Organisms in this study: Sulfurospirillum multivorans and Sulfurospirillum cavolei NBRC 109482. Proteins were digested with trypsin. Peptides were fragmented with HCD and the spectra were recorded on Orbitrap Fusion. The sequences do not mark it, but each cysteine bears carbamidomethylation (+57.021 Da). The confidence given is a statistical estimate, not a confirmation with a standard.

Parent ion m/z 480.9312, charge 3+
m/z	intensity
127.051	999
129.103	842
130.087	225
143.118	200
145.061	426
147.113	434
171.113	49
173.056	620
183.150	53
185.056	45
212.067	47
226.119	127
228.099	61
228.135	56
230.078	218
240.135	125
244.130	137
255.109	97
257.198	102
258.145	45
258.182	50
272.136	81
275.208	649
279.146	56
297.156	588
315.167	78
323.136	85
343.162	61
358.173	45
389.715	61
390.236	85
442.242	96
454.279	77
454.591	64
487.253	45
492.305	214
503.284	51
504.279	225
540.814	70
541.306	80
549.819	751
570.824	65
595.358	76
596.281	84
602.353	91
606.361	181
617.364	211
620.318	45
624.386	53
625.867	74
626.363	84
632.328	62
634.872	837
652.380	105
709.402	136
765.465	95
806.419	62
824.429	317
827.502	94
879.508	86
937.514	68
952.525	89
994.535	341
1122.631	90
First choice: GDGLDRPILNDKK [0.99]
Theoretical neutral mass: 1439.7732 Da
Error: -1.0 ppm
Share of listed intensity explained: 67%
Backbone bonds with an ion: 10 of 12
Protein: Aldehyde oxidoreductase (SMUL_2101, A0AA86AMD8)
Residues: 261-273
Identified fragments: y1-H2O = 129.103, y1-NH3 = 130.087, internal-GL-CO = 143.118, a2 = 145.061, y1 = 147.113, internal-GL = 171.113, b2 = 173.056, b3-H2O = 212.067, internal-LN = 228.135, b3 = 230.078, y4-NH3++ = 244.130, y2-H2O = 257.198, y2-NH3 = 258.182, internal-DR = 272.136, y2 = 275.208, a4 = 315.167, b4 = 343.162, internal-NDK = 358.173, y3 = 390.236, internal-GLDR = 442.242, y4-NH3 = 487.253, y8++ = 492.305, y4 = 504.279, y9-H2O++ = 540.814, y9-NH3++ = 541.306, y9++ = 549.819, b6-H2O = 596.281, y10++ = 606.361, y5 = 617.364, y11-H2O++ = 625.867, y11-NH3++ = 626.363, y11++ = 634.872, b8-H2O = 806.419, b8 = 824.429, y7 = 827.502, b9 = 937.514